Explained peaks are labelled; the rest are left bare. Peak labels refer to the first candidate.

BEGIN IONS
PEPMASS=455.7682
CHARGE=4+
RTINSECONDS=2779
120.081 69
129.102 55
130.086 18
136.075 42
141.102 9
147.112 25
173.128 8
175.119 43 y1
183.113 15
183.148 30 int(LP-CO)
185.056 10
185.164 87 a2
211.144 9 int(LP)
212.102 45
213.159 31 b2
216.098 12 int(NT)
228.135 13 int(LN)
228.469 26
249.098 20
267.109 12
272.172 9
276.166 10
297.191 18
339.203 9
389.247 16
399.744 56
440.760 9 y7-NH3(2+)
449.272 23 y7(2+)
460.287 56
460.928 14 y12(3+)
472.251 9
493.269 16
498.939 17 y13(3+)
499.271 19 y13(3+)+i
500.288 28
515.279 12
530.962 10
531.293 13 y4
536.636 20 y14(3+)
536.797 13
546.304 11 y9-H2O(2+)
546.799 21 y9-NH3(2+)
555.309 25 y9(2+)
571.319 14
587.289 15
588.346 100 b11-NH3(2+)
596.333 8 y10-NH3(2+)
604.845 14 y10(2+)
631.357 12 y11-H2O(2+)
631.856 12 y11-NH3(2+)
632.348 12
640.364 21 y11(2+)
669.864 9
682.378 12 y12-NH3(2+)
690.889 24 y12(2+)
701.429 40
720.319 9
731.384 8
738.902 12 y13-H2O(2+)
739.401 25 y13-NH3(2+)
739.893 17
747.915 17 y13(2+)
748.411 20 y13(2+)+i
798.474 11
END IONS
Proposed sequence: LVLNTAVPDRLPARER
Conf.: firm, 99%
Modifications: none
Calculated mass: 1819.0428 Da
Share of listed intensity explained: 47%
Source protein: Cell division control protein 6 homolog (CDC6, Q99741)
Taxon: Homo sapiens
Precursor neutral mass: 1819.044 Da
Order not shown by the fragments: L1-V2, P8-D9, R10-P12, A13-E15

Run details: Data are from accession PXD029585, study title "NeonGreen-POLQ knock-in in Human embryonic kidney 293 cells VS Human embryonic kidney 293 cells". Sample source (organism): Homo sapiens. Enzymatic digestion was performed using trypsin. Instrument and fragmentation method: Orbitrap Exploris 480, HCD.